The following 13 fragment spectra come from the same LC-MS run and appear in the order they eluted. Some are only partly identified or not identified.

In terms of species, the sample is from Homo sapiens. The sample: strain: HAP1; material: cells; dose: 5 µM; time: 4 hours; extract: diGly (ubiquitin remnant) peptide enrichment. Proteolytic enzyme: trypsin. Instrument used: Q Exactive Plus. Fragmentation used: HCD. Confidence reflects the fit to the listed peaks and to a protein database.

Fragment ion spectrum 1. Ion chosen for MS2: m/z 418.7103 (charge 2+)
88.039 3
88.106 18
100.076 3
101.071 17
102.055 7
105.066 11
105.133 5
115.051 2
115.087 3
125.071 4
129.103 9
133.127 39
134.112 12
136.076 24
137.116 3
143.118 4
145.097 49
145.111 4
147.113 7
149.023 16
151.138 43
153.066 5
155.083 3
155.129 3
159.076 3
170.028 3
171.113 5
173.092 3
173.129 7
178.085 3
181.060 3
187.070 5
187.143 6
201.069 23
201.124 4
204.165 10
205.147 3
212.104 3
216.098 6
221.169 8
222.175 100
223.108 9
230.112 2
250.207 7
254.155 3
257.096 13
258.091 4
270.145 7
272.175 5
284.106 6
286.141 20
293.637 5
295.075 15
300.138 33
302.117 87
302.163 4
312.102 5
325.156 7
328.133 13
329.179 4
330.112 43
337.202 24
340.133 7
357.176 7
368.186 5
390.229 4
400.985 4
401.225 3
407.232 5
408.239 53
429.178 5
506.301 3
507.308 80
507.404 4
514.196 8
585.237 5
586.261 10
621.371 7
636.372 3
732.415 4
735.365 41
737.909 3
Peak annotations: 151.138 y1 +K[+4.0251], 222.175 y2 +A, 337.202 y3 +D, 408.239 y4 +A, 507.308 y5 +V, 254.155 y5(2+), 735.365 y6 +C[+125.0477], 368.186 y6(2+), 330.112 b2 +TC[+125.0477], 429.178 b3 +V, 133.127 y1-H2O, 134.112 y1-NH3, 204.165 y2-H2O, 205.147 y2-NH3, 390.229 y4-H2O, 312.102 b2-H2O, 302.117 a2, 143.118 internal VA-CO, 159.076 internal AD-CO, 171.113 internal VA, 187.070 internal AD, 286.141 internal VAD, 300.138 internal C[+125.0477]V-CO, 328.133 internal C[+125.0477]V, 357.176 internal VADA, 514.196 internal C[+125.0477]VAD, 88.039 imm. D
Peptide candidates:
1. TC[+125.0477]VADAK[+4.0251] (prob. 0.90)

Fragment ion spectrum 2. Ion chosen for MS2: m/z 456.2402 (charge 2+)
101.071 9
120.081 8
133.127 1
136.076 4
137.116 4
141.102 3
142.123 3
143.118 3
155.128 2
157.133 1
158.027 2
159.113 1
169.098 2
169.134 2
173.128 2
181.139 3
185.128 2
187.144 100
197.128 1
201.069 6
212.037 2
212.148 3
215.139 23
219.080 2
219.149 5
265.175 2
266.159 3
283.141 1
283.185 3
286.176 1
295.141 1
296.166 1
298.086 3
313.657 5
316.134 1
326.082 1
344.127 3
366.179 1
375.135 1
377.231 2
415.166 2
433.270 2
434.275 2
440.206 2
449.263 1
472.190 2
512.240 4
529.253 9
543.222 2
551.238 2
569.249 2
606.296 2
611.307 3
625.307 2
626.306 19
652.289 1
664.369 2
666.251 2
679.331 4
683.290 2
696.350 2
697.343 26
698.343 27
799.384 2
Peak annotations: no assignments
Peptide candidates: none found

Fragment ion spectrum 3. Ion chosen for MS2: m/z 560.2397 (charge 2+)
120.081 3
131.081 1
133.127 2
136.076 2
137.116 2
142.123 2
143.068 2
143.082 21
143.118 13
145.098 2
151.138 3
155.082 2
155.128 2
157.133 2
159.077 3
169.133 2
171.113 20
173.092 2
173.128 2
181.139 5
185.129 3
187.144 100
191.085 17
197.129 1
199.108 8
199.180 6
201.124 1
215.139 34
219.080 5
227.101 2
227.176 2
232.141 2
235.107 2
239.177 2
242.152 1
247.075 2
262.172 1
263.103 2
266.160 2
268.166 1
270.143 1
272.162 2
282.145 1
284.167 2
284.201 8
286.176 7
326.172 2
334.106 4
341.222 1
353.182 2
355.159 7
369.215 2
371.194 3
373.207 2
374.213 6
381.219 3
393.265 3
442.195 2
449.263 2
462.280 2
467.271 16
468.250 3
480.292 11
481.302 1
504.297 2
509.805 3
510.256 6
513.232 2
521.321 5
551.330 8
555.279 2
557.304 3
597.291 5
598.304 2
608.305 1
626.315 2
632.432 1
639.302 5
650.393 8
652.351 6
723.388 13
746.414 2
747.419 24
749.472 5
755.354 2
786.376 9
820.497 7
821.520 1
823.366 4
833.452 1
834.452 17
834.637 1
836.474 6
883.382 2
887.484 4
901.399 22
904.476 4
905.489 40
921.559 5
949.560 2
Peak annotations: 181.139 y1 +R(+6.02), 381.219 y3 +AE, 510.256 y4 +E, 639.302 y5 +E, 786.376 y6 +F, 901.399 y7 +D, 219.080 b2 +SM, 334.106 b3 +D, 883.382 y7-H2O, 442.195 y7-H2O(2+), 191.085 a2, 120.081 imm. F
Peptide candidates:
1. SMDFEEAER(+6.02) (prob. 0.85)

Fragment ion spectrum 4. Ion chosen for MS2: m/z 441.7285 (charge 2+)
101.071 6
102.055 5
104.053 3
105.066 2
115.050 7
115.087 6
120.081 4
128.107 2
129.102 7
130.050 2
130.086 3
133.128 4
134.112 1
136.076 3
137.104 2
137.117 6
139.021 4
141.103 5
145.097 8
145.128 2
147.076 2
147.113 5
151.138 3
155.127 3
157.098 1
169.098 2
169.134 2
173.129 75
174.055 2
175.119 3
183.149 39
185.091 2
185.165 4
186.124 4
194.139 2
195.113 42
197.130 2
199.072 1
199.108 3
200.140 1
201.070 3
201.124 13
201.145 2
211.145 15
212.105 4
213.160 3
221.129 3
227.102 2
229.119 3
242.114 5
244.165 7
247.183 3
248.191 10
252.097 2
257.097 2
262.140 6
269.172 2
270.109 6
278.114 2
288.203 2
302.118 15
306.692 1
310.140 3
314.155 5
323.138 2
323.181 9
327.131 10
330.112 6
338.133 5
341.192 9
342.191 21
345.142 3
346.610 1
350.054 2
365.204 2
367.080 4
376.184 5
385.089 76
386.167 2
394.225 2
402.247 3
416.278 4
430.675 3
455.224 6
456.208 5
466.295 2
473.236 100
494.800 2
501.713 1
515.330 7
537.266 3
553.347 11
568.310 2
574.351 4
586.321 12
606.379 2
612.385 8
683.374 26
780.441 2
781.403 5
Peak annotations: 155.127 y1 +K[+8.0142], 341.192 y3 +EG, 553.347 y5 +IV, 781.403 y6 +C[+125.0477], 330.112 b2 +TC[+125.0477], 137.117 y1-H2O, 194.139 y2-H2O, 323.181 y3-H2O, 302.118 a2, 102.055 imm. E
Peptide candidates:
1. TC[+125.0477]IVEGK[+8.0142] (prob. 0.40)

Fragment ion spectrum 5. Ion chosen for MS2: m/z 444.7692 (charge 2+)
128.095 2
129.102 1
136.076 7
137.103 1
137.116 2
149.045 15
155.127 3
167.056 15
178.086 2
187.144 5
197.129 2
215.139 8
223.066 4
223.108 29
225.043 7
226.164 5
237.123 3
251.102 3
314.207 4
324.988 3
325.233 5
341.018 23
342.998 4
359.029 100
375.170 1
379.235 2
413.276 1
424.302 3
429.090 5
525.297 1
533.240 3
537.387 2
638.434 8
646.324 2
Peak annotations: 155.127 y1 +K(+8.01), 226.164 y2 +A, 325.233 y3 +V, 424.302 y4 +V, 537.387 y5 +L, 638.434 y6 +T, 251.102 b2 +SY, 137.116 y1-H2O, 223.108 a2, 314.207 internal TLV, 413.276 internal TLVV, 136.076 imm. Y
Peptide candidates:
1. SYTLVVAK(+8.01) (prob. 0.95)

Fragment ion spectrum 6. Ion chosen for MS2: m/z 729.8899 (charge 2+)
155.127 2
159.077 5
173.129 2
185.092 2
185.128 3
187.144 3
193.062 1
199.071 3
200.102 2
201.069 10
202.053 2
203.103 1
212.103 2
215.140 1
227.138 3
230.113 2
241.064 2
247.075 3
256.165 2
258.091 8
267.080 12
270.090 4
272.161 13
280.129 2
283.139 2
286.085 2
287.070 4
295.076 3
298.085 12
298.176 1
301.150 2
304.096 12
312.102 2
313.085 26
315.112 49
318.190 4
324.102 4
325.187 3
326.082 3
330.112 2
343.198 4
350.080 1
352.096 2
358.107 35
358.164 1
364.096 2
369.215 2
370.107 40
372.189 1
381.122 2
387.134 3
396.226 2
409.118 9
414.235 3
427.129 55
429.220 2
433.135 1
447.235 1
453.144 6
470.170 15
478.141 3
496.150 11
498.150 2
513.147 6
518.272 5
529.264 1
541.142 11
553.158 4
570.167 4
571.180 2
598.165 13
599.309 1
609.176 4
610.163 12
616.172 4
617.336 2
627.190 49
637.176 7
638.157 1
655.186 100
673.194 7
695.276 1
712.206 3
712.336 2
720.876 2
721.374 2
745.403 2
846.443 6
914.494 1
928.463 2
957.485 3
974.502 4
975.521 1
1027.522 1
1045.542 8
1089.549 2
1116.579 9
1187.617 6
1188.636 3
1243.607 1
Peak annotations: 155.127 y1 +K(+8.01), 318.190 y2 +Y, 447.235 y3 +E, 518.272 y4 +A, 617.336 y5 +V, 745.403 y6 +Q, 846.443 y7 +T, 974.502 y8 +Q, 1045.542 y9 +A, 1116.579 y10 +A, 1187.617 y11 +A, 159.077 b2 +SA, 272.161 b3 +L, 343.198 b4 +A, 414.235 b5 +A, 429.220 y3-H2O, 957.485 y8-NH3, 1027.522 y9-H2O, 325.187 b4-H2O, 396.226 b5-H2O, 720.876 parent-H2O(2+), 721.374 parent-NH3(2+)
Peptide candidates:
1. SALAAAQTQVAEYK(+8.01) (prob. 0.90)

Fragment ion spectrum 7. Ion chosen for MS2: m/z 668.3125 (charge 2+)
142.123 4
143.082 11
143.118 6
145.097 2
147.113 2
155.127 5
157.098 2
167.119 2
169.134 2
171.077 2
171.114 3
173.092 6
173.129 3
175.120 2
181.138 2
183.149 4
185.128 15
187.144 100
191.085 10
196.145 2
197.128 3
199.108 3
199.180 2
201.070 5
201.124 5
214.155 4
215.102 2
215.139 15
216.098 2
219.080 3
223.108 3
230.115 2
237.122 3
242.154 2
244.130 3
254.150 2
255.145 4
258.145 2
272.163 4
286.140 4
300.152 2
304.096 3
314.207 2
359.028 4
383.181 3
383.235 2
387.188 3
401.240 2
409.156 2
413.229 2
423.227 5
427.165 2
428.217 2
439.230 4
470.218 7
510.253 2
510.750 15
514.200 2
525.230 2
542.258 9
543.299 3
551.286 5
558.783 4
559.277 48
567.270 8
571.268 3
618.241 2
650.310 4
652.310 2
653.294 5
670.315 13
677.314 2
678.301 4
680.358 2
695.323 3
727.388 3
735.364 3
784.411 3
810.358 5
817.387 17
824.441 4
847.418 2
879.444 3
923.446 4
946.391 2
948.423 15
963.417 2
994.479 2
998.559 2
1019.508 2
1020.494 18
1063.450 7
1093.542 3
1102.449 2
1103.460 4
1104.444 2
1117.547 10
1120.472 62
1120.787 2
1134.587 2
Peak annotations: 155.127 y1 +K[+8.0142], 383.181 y2 +C[+125.0477], 470.218 y3 +S, 567.270 y4 +P, 695.323 y5 +Q, 810.358 y6 +D, 923.446 y7 +L, 1020.494 y8 +P, 510.750 y8(2+), 1117.547 y9 +P, 559.277 y9(2+), 219.080 b2 +SM, 677.314 y5-H2O, 678.301 y5-NH3, 201.070 b2-H2O, 191.085 a2, 423.227 internal PPLD, 551.286 internal PPLDQ
Peptide candidates:
1. SMPPLDQPSC[+125.0477]K[+8.0142] (prob. 0.90)

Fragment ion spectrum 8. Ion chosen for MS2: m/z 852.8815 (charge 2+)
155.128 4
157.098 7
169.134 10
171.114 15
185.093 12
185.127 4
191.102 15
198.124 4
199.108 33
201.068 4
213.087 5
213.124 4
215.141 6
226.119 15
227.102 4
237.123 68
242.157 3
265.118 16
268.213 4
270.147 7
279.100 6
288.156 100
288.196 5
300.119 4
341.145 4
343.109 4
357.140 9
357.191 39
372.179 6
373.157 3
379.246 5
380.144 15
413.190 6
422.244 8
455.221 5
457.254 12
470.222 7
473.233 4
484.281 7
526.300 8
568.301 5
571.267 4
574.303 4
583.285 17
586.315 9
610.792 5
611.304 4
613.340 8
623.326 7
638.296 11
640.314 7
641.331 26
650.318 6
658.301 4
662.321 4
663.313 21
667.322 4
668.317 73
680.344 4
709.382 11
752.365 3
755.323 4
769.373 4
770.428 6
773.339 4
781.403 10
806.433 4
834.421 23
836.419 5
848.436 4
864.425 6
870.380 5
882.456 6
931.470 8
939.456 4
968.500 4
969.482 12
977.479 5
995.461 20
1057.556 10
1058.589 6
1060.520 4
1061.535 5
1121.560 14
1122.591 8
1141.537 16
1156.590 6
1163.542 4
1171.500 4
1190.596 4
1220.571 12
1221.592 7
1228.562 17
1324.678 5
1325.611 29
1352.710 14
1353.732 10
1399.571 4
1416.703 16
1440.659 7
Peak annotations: 155.128 y1 +K[+8.0142], 242.157 y2 +S, 470.222 y3 +C[+125.0477], 571.267 y4 +T, 668.317 y5 +P, 781.403 y6 +L, 882.456 y7 +T, 969.482 y8 +S, 1141.537 y10 +GD, 1228.562 y11 +S, 1325.611 y12 +P, 663.313 y12(2+), 1440.659 y13 +D, 265.118 b2 +TY, 380.144 b3 +D, 650.318 y5-H2O, 864.425 y7-H2O, 237.123 a2, 300.119 internal DPS, 357.140 internal DPSG
Peptide candidates:
1. TYDPSGDSTLPTC[+125.0477]SK[+8.0142] (prob. 0.90)

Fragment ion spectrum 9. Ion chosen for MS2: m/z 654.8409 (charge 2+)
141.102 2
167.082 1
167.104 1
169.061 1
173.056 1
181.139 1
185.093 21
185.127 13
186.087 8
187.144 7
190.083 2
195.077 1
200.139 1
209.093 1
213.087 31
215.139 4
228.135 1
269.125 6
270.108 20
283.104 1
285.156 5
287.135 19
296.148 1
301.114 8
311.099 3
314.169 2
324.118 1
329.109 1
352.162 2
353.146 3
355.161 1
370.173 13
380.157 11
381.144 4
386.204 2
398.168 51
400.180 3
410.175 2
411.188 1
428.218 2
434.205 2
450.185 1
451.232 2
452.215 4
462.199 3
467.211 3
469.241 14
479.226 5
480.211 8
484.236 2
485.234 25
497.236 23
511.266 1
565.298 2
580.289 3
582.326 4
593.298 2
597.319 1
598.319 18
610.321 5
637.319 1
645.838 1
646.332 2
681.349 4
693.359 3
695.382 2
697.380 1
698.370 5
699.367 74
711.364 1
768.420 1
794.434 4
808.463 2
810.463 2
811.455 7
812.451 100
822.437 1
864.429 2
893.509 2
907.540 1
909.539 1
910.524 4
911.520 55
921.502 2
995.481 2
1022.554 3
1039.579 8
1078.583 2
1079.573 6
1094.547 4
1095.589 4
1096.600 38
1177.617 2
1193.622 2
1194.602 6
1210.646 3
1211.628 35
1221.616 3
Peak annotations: no assignments
Peptide candidates: none found

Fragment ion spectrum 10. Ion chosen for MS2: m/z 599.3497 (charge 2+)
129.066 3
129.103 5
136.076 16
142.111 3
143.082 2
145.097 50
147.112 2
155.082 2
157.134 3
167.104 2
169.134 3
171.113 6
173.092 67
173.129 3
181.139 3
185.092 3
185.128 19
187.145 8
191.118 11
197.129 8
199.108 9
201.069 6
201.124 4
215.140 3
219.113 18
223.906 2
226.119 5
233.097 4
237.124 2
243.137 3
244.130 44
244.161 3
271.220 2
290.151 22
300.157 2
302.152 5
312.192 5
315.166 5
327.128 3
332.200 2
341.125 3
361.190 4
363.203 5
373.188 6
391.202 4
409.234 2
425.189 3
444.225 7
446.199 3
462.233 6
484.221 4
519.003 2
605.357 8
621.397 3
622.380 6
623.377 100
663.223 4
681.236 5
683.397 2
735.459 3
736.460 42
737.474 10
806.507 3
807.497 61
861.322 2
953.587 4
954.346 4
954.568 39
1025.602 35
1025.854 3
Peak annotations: 185.128 y1 +R(+10.01), 623.377 y5, 312.192 y5(2+), 736.460 y6 +L, 807.497 y7 +A, 954.568 y8 +F, 1025.602 y9 +A, 173.092 b2 +TA, 244.130 b3 +A, 391.202 b4 +F, 462.233 b5 +A, 155.082 b2-H2O, 226.119 b3-H2O, 373.188 b4-H2O, 444.225 b5-H2O, 145.097 a2, 363.203 a4, 143.082 internal AA, 169.134 internal PV-CO, 191.118 internal AF-CO, 197.129 internal PV, 215.140 internal LE-CO, 219.113 internal AF, 243.137 internal LE, 290.151 internal AAF, 332.200 internal FAL, 361.190 internal AAFA
Peptide candidates:
1. TAAFALPVLER(+10.01) (prob. 0.99)

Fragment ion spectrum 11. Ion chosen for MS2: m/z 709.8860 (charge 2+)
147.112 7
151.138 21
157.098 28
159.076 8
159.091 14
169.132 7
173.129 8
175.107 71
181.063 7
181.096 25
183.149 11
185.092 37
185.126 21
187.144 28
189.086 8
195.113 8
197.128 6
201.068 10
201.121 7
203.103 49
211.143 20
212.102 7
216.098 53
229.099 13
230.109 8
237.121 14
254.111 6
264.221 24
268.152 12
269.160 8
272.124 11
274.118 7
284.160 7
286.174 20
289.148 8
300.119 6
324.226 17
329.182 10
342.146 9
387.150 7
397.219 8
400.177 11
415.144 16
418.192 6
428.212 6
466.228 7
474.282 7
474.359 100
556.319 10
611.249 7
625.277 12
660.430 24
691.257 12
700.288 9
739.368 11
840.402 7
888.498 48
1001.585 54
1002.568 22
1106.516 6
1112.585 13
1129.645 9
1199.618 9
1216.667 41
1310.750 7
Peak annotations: 151.138 y1 +K[+4.0251], 264.221 y2 +L, 474.359 y4 +PL, 660.430 y5 +W, 888.498 y6 +C[+125.0477], 1001.585 y7 +L, 1129.645 y8 +Q, 1216.667 y9 +S, 203.103 b2 +TT, 418.192 b4 +SQ, 185.092 b2-H2O, 272.124 b3-H2O, 400.177 b4-H2O, 175.107 a2, 183.149 internal PL-CO, 189.086 internal TS, 211.143 internal PL, 216.098 internal SQ, 324.226 internal PLL, 329.182 internal SQL, 342.146 internal LC[+125.0477], 387.150 internal C[+125.0477]W-CO, 415.144 internal C[+125.0477]W, 625.277 internal LC[+125.0477]WP, 159.091 imm. W
Peptide candidates:
1. TTSQLC[+125.0477]WPLLK[+4.0251] (prob. 0.90)

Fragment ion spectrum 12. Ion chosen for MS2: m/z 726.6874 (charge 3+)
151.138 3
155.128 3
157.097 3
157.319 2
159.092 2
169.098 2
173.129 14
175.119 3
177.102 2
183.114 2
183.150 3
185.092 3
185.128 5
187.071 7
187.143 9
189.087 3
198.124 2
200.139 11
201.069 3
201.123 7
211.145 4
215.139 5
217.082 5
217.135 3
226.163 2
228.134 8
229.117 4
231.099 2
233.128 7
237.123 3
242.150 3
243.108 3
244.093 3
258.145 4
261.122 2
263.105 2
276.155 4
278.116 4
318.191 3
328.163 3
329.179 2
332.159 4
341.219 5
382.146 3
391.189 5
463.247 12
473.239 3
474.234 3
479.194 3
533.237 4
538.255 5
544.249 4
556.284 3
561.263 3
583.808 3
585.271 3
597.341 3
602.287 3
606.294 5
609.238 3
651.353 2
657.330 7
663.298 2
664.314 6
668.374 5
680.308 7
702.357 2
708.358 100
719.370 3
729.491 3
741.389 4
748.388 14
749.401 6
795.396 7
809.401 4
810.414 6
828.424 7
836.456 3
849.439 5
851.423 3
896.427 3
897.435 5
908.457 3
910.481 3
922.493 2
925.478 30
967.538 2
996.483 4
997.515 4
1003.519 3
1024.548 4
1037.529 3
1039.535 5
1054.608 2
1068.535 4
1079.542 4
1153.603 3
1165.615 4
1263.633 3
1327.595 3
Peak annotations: 276.155 y2 +EK, 391.189 y3 +D, 538.255 y4 +F, 748.388 y6 +PI, 849.439 y7 +T, 996.483 y8 +M(+15.99), 664.314 y11(2+) +PYA, 201.123 b2 +SL, 329.179 b3 +Q, 606.294 b5 +NY, 719.370 b6 +I, 258.145 y2-H2O, 1263.633 y11-CH4SO, 183.114 b2-H2O, 702.357 b6-NH3, 173.129 a2
Peptide candidates:
1. SLQNYIMPYAM(+15.99)TPIFDEK via the M+1 peak (prob. 0.99)

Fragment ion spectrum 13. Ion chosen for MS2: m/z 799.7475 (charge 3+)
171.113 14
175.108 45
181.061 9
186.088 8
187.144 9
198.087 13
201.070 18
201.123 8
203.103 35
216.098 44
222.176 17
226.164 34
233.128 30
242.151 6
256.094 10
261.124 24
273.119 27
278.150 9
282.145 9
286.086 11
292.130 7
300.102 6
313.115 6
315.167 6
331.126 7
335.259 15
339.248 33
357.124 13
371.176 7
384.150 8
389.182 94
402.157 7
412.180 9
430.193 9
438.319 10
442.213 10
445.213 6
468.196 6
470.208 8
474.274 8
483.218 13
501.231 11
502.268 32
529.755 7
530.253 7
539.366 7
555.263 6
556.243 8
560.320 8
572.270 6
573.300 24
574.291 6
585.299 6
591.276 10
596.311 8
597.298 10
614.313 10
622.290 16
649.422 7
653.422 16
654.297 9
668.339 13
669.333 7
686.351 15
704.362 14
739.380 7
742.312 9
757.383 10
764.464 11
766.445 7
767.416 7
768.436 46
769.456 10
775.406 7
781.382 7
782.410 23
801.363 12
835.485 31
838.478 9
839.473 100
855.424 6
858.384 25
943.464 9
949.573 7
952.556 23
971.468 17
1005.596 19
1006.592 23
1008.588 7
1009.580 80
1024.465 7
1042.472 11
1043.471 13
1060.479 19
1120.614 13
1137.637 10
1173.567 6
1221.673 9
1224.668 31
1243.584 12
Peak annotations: 226.164 y2 +AK[+8.0142], 339.248 y3 +I, 438.319 y4 +V, 539.366 y5 +T, 768.436 y7 +DN, 839.473 y8 +A, 952.556 y9 +L, 1009.580 y10 +G, 1137.637 y11 +Q, 1224.668 y12 +S, 203.103 b2 +TT, 591.276 b5 +PYQ, 704.362 b6 +I, 775.406 b7 +A, 1060.479 b9 +C[+125.0477]G, 1173.567 b10 +I, 1120.614 y11-NH3, 560.320 y11-H2O(2+), 282.145 b3-H2O, 445.213 b4-H2O, 686.351 b6-H2O, 757.383 b7-H2O, 1042.472 b9-H2O, 175.108 a2, 242.151 internal GLA, 273.119 internal SQG, 313.115 internal DNT-H2O, 315.167 internal NTV, 331.126 internal DNT, 357.124 internal AC[+125.0477]G, 389.182 internal PYQ, 430.193 internal DNTV, 470.208 internal IAC[+125.0477]G, 502.268 internal PYQI, 573.300 internal PYQIA, 801.363 internal PYQIAC[+125.0477], 1043.471 b9-H2O isotope
Peptide candidates:
1. TTPYQIAC[+125.0477]GISQGLADNTVIAK[+8.0142] (prob. 0.90)